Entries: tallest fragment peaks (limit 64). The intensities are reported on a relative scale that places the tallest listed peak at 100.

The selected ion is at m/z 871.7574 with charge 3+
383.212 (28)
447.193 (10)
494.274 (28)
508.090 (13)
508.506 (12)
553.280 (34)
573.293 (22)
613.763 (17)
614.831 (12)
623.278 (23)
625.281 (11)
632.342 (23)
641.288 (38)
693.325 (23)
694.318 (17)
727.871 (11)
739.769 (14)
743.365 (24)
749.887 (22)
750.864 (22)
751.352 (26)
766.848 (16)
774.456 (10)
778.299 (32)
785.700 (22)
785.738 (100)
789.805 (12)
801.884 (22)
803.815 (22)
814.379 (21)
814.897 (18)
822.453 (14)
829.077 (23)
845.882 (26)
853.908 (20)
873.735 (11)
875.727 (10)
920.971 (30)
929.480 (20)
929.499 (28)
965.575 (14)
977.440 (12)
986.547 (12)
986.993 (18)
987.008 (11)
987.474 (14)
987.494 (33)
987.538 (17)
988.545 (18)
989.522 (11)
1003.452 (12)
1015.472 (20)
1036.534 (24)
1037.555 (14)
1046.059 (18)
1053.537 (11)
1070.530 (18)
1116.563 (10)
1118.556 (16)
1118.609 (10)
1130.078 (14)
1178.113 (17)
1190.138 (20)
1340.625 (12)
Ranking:
- EEPWVDPNSPVLLEDPVLC[Carbamidomethyl]ALAK + a sodium ion in place of a proton (+21.982 Da) (site open) (40%)
Neutral mass: 2612.250 Da
What each peak is:
614.83,y11^2
623.28,b5-H2O
641.29,b5
774.46,y7
778.30,b6
785.74,y21^3
986.55,y9
987.01,y18^2
1036.53,y19^2
1178.11,y21^2

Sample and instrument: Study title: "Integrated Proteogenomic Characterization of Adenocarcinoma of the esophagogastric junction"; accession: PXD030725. The sample derives from Homo sapiens. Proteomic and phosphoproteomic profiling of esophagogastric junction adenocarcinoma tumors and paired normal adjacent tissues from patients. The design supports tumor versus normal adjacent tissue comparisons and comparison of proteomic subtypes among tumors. Sample details: material: esophagogastric junction tissue. Digestion enzyme: trypsin. MS instrument: autoflex.